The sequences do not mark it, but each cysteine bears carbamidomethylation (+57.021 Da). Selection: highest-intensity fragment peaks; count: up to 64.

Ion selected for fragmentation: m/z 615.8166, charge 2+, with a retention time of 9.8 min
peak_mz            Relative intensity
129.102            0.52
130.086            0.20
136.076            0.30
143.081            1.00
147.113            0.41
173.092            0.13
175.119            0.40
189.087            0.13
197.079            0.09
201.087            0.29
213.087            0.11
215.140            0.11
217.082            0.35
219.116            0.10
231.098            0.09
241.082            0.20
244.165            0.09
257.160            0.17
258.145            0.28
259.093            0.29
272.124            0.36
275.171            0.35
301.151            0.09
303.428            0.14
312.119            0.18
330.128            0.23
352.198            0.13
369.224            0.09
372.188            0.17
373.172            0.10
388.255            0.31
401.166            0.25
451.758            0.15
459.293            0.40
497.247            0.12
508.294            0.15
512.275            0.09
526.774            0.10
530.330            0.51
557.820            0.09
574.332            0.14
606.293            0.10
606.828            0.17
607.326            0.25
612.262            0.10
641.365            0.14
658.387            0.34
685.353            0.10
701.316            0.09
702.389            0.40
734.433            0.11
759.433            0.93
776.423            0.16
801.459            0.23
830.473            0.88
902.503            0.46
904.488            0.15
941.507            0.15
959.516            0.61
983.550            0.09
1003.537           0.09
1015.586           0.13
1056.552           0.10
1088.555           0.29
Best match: AAEEATQAAIQK, probability 90%
Mods: none; Precursor error: -5.3 ppm; Intensity explained: 64%
Ions assigned: 147.11 y1+, 275.17 y2+, 388.26 y3+, 459.29 y4+, 530.33 y5+, 658.39 y6+, 759.43 y7+, 830.47 y8+, 959.52 y9+, 1088.56 y10+, 143.08 b2+, 272.12 b3+, 401.17 b4+, 701.32 b7+, 129.10 y1-H2O+, 130.09 y1-NH3+, 257.16 y2-H2O+, 258.15 y2-NH3+, 641.37 y6-NH3+, 941.51 y9-H2O+, 373.17 a4+, 173.09 int. AT, 201.09 int. AE, 231.10 int. EE-CO, 241.08 int. EE-H2O, 259.09 int. EE, 301.15 int. ATQ, 312.12 int. AEE-H2O, 330.13 int. AEE, 372.19 int. ATQA

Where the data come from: The proteins were cleaved with trypsin. Fragmentation method: HCD.